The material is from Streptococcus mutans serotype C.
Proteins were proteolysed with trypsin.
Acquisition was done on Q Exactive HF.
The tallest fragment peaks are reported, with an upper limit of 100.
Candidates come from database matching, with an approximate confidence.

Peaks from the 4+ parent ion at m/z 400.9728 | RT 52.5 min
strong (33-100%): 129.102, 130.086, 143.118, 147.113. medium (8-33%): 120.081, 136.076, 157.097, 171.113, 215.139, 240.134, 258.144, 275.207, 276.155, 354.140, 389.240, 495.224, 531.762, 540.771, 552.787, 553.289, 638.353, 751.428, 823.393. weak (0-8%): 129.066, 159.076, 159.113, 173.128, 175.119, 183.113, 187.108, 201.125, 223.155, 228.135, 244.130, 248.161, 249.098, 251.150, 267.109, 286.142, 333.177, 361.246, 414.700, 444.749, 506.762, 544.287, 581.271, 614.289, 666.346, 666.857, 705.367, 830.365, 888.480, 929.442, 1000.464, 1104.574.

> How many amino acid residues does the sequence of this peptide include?
It contains 15 residues.

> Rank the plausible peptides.
GIVGAVSEHLTFDKK
Probability: 0.99

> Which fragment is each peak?
ion	m/z
y1	147.113
y2	275.207
y5	638.353
y6	751.428
y6+++	251.150
y7++	444.749
y9	1104.574
y9++	552.787
y12++	666.346
b2	171.113
y1-H2O	129.102
y1-NH3	130.086
y3-NH3++	187.108
a2	143.118
internal GA	129.066
internal VG	157.097
internal LT	215.139
internal VGA	228.135
internal AVS-H2O	240.134
internal DK	244.130
internal EH-H2O	249.098
internal AVS	258.144
internal EH	267.109
internal SEH	354.140
imm F	120.081
y9++ iso1	553.289

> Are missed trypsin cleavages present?
Yes, 1: after K14.

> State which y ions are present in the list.
y1, y2, y5, y6, y7, y9 and y12.

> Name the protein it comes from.
Chromosome partition protein Smc (smc, A0AAX1K2Y6), residues 519 to 533.

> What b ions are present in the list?
b2.